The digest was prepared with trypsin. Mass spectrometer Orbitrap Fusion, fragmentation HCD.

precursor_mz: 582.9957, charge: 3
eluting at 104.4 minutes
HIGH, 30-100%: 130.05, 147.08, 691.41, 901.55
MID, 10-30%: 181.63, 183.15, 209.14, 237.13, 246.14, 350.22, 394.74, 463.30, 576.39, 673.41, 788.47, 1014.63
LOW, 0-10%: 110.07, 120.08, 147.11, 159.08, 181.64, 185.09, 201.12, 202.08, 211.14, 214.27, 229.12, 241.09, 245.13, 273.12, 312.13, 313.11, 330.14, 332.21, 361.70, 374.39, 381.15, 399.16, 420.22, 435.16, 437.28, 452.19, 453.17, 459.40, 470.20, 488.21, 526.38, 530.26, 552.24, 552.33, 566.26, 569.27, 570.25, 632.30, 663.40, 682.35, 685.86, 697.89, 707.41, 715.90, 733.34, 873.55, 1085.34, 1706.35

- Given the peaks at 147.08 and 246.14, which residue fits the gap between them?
  The gap is 99.06, which matches valine (V), residue mass 99.07.

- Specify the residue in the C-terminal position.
  Glutamine, symbol Q.

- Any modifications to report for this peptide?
  No modification to report.

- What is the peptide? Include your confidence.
  HVLLLDPILGTGNSAVQ [0.99]

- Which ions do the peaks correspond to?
  immonium H at 110.07; y1-NH3 at 130.05; y1 at 147.08; int GT at 159.08; int PI-CO at 183.15; int NS at 202.08; a2 at 209.14; int PI at 211.14; y2-NH3 at 229.12; b2 at 237.13; y2 at 246.14; int TGN at 273.12; int GTGN at 330.14; b3-H2O at 332.21; b3 at 350.22; b7²⁺ at 394.74; b4 at 463.30; b5 at 576.39; b6-H2O at 673.41; b6 at 691.41; b14²⁺ at 715.90; y8 at 733.34; b7 at 788.47; a8 at 873.55; b8 at 901.55; b9 at 1014.63

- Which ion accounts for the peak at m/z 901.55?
  At m/z 901.55: b8, corresponding to the first 8 residues (HVLLLDPI), charge 1+.

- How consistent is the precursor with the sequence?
  The error is -1.3 ppm, given a calculated m/z of 582.9965.